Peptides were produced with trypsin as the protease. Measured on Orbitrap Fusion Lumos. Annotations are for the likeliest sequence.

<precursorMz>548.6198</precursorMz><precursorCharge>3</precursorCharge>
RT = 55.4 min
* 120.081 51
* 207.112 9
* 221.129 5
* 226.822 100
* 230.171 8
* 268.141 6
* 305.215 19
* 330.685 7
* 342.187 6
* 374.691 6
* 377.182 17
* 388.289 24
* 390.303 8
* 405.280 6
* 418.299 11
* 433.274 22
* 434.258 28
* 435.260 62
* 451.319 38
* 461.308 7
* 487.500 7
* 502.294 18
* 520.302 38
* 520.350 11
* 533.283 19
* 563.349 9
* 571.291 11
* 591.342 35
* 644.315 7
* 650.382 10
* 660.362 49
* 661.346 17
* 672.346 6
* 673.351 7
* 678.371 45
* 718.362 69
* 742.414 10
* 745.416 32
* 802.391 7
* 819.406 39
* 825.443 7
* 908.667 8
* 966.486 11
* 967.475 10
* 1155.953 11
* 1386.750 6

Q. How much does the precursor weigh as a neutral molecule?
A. It comes to 1642.838 Da, via (m/z − 1.00728) × 3.

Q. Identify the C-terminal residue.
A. F (phenylalanine).

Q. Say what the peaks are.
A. 120.081 Imm-F | 305.215 cleaved tag | 342.187 internal GQR | 377.182 y4 | 405.280 a2 | 433.274 b2 | 502.294 b3-18 | 520.302 b3 | 533.283 y5 | 563.349 a4 | 591.342 b4 | 644.315 y6-17 | 650.382 a5 | 660.362 b5-18 | 661.346 y6 | 678.371 b5 | 718.362 y7 | 802.391 y8-17 | 819.406 y8 | 825.443 b6 | 966.486 y9

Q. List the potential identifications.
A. [TMTpro]-GASASFTGQRPGGF [99%]

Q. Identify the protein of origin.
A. Translation initiation factor IF-2 (infB, Q6MMS6), residues 265 to 278.